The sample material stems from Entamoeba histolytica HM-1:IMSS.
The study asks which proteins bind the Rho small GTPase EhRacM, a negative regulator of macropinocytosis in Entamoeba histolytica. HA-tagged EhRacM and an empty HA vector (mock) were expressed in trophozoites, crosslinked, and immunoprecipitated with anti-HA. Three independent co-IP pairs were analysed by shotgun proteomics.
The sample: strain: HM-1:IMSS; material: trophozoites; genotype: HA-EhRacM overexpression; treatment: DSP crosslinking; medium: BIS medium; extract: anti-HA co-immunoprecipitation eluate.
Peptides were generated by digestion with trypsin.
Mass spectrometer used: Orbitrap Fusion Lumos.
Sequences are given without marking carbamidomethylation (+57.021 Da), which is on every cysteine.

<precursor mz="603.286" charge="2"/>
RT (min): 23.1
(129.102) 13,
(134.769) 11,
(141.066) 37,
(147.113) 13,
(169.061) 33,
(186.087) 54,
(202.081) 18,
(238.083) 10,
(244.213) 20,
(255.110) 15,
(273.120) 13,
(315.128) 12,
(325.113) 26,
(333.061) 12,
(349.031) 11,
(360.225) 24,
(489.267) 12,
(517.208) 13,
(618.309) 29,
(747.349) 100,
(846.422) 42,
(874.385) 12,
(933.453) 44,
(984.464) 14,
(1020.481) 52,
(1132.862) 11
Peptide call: ANSSVEEENVK
Confidence in the match: 99%
Molecular formula: C48H80N14O22; Calculated monoisotopic mass: 1204.5572 Da; Share of listed intensity explained: 71%; Bond coverage: 8 of 10; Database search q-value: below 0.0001; Protein match: Uncharacterized protein (EHI_035410, C4LXX2); Protein positions: 42-52; Neutral mass: 1204.557 Da
Identified fragments: 129.102 y1-H2O; 147.113 y1; 169.061 b2-NH3; 186.087 b2; 202.081 internal NS; 255.110 b3-H2O; 273.120 b3; 360.225 y3; 489.267 y4; 618.309 y5; 747.349 y6; 846.422 y7; 933.453 y8; 1020.481 y9